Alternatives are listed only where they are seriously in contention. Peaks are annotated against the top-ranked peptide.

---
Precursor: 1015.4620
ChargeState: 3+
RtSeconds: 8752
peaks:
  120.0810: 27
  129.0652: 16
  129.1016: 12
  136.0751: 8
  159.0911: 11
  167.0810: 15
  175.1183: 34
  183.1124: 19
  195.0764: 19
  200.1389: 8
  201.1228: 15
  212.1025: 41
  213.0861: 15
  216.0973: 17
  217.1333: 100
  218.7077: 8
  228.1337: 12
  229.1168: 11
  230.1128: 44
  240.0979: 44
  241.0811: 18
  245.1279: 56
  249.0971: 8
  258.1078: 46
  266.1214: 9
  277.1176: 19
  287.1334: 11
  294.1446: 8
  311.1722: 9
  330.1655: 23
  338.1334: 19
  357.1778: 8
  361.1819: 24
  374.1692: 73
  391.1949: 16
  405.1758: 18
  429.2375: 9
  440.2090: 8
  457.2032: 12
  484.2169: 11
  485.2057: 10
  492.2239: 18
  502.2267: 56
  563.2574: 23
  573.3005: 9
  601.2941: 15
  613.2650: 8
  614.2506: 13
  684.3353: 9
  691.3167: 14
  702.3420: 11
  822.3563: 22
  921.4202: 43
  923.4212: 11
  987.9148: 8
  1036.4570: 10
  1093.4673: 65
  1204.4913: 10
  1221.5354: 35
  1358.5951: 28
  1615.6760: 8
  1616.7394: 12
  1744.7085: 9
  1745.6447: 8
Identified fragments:
m/z 175.1183: y1
m/z 361.1819: y3
m/z 492.2239: y4
m/z 563.2574: y5
m/z 691.3167: y6
m/z 822.3563: y7
m/z 921.4202: y8
m/z 1036.4570: y9
m/z 1093.4673: y10
m/z 1221.5354: y11
m/z 1358.5951: y12
m/z 1615.6760: y14
m/z 1744.7085: y15
m/z 258.1078: b2
m/z 502.2267: b4
m/z 287.1334: y2-NH3
m/z 1204.4913: y11-NH3
m/z 240.0979: b2-H2O
m/z 241.0811: b2-NH3
m/z 338.1334: b3-NH3
m/z 484.2169: b4-H2O
m/z 485.2057: b4-NH3
m/z 613.2650: b5-H2O
m/z 614.2506: b5-NH3
m/z 230.1128: a2
m/z 183.1124: int. VT-H2O
m/z 200.1389: int. QV-CO
m/z 201.1228: int. VT
m/z 217.1333: int. PF-CO
m/z 228.1337: int. QV
m/z 229.1168: int. ID
m/z 245.1279: int. PF
m/z 266.1214: int. QH
m/z 277.1176: int. FE
m/z 330.1655: int. TID
m/z 357.1778: int. EQV
m/z 374.1692: int. EPF
m/z 405.1758: int. FEQ
m/z 601.2941: int. PFEQV
m/z 702.3420: int. PFEQVT
m/z 120.0810: Imm-F
Suggested sequence: QEPFEQVTIDIEEQHQGDVMQAMGER
Confidence in the match: 99%
Close rivals: none in contention
PTMs: none; Formula: C127H198N36O47S2; Theoretical neutral mass: 3043.3651 Da; Explained intensity: 78%; Source protein: Large ribosomal subunit assembly factor BipA (typA, B4EZC1); Position in protein: 397-422; Organism: Proteus mirabilis

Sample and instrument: The study covers Candida albicans and Proteus mirabilis HI4320. Experimental condition: strain: HI4320; medium: KBM cell culture medium; treatment: none (unconditioned medium); time: 5 h. Cleavage enzyme: trypsin. Measurements were performed with Q Exactive HF as the instrument.